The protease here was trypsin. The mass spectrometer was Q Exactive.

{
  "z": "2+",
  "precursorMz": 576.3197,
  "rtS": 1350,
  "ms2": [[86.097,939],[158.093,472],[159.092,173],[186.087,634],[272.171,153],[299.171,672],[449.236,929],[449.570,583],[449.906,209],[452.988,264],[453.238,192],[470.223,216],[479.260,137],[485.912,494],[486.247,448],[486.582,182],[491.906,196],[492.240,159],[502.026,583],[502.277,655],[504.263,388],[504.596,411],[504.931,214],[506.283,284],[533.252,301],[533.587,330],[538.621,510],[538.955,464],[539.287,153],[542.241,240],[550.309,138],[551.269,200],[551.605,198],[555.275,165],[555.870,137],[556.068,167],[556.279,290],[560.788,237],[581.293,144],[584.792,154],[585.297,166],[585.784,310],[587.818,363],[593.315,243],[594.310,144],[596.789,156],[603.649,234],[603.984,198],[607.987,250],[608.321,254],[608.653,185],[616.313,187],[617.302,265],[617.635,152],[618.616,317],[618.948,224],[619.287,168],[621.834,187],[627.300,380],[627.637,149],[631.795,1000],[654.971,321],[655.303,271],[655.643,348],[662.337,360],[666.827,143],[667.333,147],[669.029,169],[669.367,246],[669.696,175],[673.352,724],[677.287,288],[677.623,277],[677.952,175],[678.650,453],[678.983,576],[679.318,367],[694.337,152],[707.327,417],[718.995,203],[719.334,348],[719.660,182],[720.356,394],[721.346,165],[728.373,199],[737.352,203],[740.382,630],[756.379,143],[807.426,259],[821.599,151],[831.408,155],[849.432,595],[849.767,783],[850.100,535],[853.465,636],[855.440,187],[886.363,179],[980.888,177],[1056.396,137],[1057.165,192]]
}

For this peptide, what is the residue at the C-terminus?
Arginine [R].

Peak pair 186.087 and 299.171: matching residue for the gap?
With a residue mass of 113.084, leucine or isoleucine (L/I) matches the gap of 113.084.

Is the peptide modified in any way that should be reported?
Negative.

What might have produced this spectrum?
NAIIFSPHPR, 99%

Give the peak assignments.
86.097 is L/I immonium; 299.171 is b3; 853.465 is y7; 186.087 is b2; 740.382 is y6; 158.093 is a2; 506.283 is y4; 593.315 is y5; 272.171 is y2